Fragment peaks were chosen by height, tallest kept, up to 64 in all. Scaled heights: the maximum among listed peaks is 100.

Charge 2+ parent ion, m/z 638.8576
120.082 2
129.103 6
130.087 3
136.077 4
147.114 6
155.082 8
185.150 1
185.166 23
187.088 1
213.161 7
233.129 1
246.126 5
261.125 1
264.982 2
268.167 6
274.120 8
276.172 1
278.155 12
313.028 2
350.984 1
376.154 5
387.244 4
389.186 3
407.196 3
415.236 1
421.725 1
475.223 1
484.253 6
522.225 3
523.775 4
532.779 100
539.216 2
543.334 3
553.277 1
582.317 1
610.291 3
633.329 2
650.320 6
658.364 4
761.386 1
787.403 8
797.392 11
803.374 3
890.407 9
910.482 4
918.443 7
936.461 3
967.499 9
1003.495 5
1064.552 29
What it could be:
1. LVPGLFKDEMK, probability 99%
Chemical formula: C59H97N13O16S
Error: +8.6 ppm
Source protein: Polycomb group RING finger protein 2 (PCGF2, P35227)
Residues: 82-92
Organism: Homo sapiens
Order not shown by the fragments: none
Matched peaks: y9^2+ = 532.78, y9 = 1064.55, a2 = 185.17, y2 = 278.16, y6 = 797.39, y8 = 967.50, PG internal = 155.08, b2 = 213.16, y1 = 147.11, PGL internal = 268.17, y8^2+ = 484.25, y5 = 650.32, y1-H2O = 129.10, PGLFKD internal = 658.36, y9-H2O^2+ = 523.78, y7 = 910.48, y4 = 522.23, y3 = 407.20, PGLFK internal = 543.33, y1-NH3 = 130.09, y3-H2O = 389.19, imm F = 120.08, FK internal = 276.17, y10^2+ = 582.32, PGLF internal = 415.24, y2-NH3 = 261.13

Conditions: Species sampled: Homo sapiens. The proteins were cleaved with trypsin. The method of fragmentation was HCD.